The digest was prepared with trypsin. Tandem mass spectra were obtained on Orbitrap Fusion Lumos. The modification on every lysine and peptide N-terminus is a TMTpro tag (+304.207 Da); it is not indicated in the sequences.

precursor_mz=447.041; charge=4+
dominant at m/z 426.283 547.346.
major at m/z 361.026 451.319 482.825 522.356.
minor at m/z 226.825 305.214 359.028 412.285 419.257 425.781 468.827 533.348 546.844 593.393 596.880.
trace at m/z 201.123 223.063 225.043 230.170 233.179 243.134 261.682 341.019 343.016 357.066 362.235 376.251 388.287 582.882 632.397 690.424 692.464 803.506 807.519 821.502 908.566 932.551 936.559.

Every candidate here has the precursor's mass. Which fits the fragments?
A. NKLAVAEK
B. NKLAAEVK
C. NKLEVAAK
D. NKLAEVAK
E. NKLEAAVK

NKLEVAAK (C). How many b and y ions match? 5 for A, 5 for B, 12 for C, 8 for D and 7 for E.

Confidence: firm
What each peak is:
m/z 243.134: internal LE
m/z 261.682: y2²⁺
m/z 305.214: intact tag
m/z 419.257: b1
m/z 426.283: b2²⁺
m/z 451.319: y1
m/z 482.825: b3²⁺
m/z 522.356: y2
m/z 547.346: b4²⁺
m/z 593.393: y3
m/z 596.880: b5²⁺
m/z 632.397: b6²⁺
m/z 692.464: y4
m/z 821.502: y5